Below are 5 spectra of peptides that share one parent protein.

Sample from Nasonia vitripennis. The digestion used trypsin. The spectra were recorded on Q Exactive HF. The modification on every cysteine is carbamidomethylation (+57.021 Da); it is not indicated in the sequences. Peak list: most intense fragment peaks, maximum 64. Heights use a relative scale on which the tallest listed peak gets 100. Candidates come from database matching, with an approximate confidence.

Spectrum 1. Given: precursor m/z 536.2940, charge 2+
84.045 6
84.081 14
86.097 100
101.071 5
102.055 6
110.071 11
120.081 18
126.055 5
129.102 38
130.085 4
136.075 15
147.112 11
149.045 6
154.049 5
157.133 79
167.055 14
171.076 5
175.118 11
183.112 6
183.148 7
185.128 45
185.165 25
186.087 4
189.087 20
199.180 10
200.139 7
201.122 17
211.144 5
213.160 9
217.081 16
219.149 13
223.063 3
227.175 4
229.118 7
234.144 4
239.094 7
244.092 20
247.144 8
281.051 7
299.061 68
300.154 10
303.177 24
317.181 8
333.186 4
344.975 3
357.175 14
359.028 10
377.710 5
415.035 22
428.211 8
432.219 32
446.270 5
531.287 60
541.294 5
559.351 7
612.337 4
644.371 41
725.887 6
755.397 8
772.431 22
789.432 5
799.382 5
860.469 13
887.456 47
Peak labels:
175.12: y1 +R
303.18: y3 +GA
432.22: y4 +E
531.29: y5 +V
644.37: y6 +L
772.43: y7 +Q
887.46: y8 +D
185.13: b2 +AL
300.15: b3 +D
428.21: b4 +Q
541.29: b5 +L
755.40: y7-NH3
377.71: y7-H2O++
157.13: a2
185.17: int(LV-CO)
201.12: int(LD-CO)
213.16: int(LV)
229.12: int(LD)
244.09: int(DQ)
357.18: int(LDQ)
84.05: imm(E-H2O)
86.10: imm(L/I)
101.07: imm(Q)
102.06: imm(E)
Top hit: ALDQLVEGAR (0.99)

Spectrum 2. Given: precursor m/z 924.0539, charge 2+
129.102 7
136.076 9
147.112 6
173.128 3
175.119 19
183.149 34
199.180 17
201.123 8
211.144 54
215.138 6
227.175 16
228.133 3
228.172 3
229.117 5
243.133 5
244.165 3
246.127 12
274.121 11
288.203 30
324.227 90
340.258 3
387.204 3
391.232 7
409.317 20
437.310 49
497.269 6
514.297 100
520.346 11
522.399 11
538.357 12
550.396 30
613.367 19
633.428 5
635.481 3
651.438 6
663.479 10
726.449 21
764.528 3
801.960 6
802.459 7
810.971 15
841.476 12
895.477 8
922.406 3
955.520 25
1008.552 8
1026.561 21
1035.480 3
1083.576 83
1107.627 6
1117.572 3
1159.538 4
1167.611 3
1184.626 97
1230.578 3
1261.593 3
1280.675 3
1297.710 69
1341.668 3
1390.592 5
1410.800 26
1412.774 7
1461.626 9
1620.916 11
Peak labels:
175.12: y1 +R
288.20: y2 +I
514.30: y4 +PE
613.37: y5 +V
726.45: y6 +I
841.48: y7 +D
955.52: y8 +N
1026.56: y9 +A
1083.58: y10 +G
1184.63: y11 +T
1297.71: y12 +L
1410.80: y13 +L
1620.92: y15 +PL
810.97: y15++
227.18: b2 +LL
324.23: b3 +P
437.31: b4 +L
550.40: b5 +L
663.48: b6 +L
764.53: b7 +T
497.27: y4-NH3
1008.55: y9-H2O
1280.68: y12-NH3
801.96: y15-H2O++
802.46: y15-NH3++
199.18: a2
409.32: a4
522.40: a5
635.48: a6
183.15: int(LP-CO)
201.12: int(DI-CO)
211.14: int(LP)
215.14: int(LT)
229.12: int(DI)
243.13: int(EI)
340.26: int(LLL)
538.36: int(PLLLT)
Top hit: LLPLLLTGANDIVPEIR (0.99)

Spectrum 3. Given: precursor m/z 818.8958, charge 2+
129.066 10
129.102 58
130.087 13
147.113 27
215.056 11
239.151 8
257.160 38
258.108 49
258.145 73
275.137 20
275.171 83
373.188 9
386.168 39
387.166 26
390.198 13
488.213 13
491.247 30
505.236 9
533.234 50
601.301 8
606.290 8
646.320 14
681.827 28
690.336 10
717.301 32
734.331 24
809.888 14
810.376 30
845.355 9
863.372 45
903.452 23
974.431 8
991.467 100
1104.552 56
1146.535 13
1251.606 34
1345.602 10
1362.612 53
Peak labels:
147.11: y1 +K
275.17: y2 +Q
390.20: y3 +D
491.25: y4 +T
734.33: y6 +NE
863.37: y7 +E
991.47: y8 +K
1104.55: y9 +I
1251.61: y10 +F
690.34: y11++ +Q
129.07: b2 +AG
258.11: b3 +E
386.17: b4 +Q
533.23: b5 +F
646.32: b6 +I
903.45: b8 +KE
1146.54: b10 +NE
1362.61: b12 +TD
129.10: y1-H2O
130.09: y1-NH3
257.16: y2-H2O
258.15: y2-NH3
717.30: y6-NH3
845.36: y7-H2O
974.43: y8-NH3
681.83: y11-NH3++
1345.60: b12-NH3
809.89: precursor-H2O++
810.38: precursor-NH3++
Top hit: AGEQFIKENETDQK (0.99)

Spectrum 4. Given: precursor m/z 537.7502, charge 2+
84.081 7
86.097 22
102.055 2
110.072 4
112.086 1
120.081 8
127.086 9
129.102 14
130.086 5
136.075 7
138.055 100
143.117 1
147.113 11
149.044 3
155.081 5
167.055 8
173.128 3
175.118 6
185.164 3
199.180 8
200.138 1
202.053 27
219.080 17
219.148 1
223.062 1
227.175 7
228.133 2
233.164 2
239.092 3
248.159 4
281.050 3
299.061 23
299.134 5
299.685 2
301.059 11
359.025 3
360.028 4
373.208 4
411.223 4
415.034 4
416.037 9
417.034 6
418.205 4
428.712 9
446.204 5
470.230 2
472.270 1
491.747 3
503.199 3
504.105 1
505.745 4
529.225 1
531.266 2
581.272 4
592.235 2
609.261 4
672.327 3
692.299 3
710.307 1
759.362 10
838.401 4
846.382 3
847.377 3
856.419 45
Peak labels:
147.11: y1 +K
248.16: y2 +T
411.22: y3 +Y
672.33: y5 +NF
759.36: y6 +S
856.42: y7 +P
428.71: y7++
219.08: b2 +AM[Oxidation]
129.10: y1-H2O
130.09: y1-NH3
838.40: y7-H2O
155.08: b2-CH4SO
299.13: int(PSN)
446.20: int(PSNF)
609.26: int(PSNFY)
710.31: int(PSNFYT)
84.08: imm(K-NH3)
120.08: imm(F)
136.08: imm(Y)
Top hit: AM[Oxidation]PSNFYTK (0.99)

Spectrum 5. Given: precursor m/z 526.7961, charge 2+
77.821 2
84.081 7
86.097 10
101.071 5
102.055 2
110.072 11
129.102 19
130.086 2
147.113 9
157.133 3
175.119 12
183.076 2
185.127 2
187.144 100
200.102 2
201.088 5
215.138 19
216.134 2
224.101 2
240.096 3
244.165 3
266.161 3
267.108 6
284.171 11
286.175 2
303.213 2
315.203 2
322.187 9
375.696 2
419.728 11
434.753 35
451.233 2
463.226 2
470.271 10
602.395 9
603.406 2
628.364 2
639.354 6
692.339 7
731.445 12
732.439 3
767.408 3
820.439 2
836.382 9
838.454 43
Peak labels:
147.11: y1 +K
284.17: y2 +H
639.35: y5 +QNL
767.41: y6 +Q
838.45: y7 +A
419.73: y7++
215.14: b2 +TI
286.18: b3 +A
129.10: y1-H2O
130.09: y1-NH3
266.16: y2-H2O
375.70: y6-NH3++
187.14: a2
157.13: int(IA-CO)
185.13: int(IA)
200.10: int(AQ)
84.08: imm(K-NH3)
86.10: imm(L/I)
101.07: imm(Q)
110.07: imm(H)
Top hit: TIAQQNLHK (0.99)

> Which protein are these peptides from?
HEAT repeat-containing protein 2 (100124160, A0A7M7LV92).

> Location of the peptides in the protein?
AMPSNFYTK (169-177), LLPLLLTGANDIVPEIR (259-275), AGEQFIKENETDQK (285-298), TIAQQNLHK (326-334), ALDQLVEGAR (834-843).

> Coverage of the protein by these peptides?
covered=59; length=854 residues; coverage=7%